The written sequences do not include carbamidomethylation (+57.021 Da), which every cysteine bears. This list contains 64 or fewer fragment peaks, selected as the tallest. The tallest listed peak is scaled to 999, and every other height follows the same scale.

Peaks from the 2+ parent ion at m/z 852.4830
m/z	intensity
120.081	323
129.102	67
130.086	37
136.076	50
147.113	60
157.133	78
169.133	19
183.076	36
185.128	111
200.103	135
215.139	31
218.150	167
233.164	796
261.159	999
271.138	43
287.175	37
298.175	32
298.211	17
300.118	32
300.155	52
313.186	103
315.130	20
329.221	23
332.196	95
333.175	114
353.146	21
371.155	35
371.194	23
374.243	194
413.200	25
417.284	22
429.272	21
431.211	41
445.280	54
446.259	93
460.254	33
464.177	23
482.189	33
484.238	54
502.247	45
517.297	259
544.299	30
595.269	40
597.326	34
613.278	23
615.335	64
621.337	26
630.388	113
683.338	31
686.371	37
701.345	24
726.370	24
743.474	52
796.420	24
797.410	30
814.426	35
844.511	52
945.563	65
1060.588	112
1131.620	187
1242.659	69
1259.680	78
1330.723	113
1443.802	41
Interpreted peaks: Imm-F 120.081 | y1-H2O 129.102 | y1-NH3 130.086 | y1 147.113 | int LA-CO 157.133 | int LA 185.128 | int AQ 200.103 | int TL 215.139 | y2 218.150 | a2 233.164 | b2 261.159 | int AQA 271.138 | int LIA 298.211 | int ALD 300.155 | int LAQ 313.186 | int QAD 315.130 | int FLA 332.196 | y3 333.175 | int ALDA 371.194 | b3 374.243 | a4 417.284 | int TTLI 429.272 | int DTTL 431.211 | b4 445.280 | y4 446.259 | int FLAQ 460.254 | y5 517.297 | y12-H2O^2 621.337 | y6 630.388 | y7 743.474 | y8 844.511 | y9 945.563 | y10 1060.588 | y11 1131.620 | y12-NH3 1242.659 | y12 1259.680 | y13 1330.723 | y14 1443.802
Assignment: IFLAQADTTLIALDAK
ID confidence: firm
Modified residues: none; Share of listed intensity explained: 85%; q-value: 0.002; Precursor neutral mass: 1702.951 Da

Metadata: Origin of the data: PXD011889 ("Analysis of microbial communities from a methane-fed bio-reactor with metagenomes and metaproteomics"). Experimental condition: organism: bioreactor microbial community (Methylocystis, Pseudoxanthomonas, Meiothermus); treatment: methane with selenate as electron acceptor. For digestion, trypsin was used. Peptides were fragmented with HCD and the spectra were recorded on Q Exactive Plus.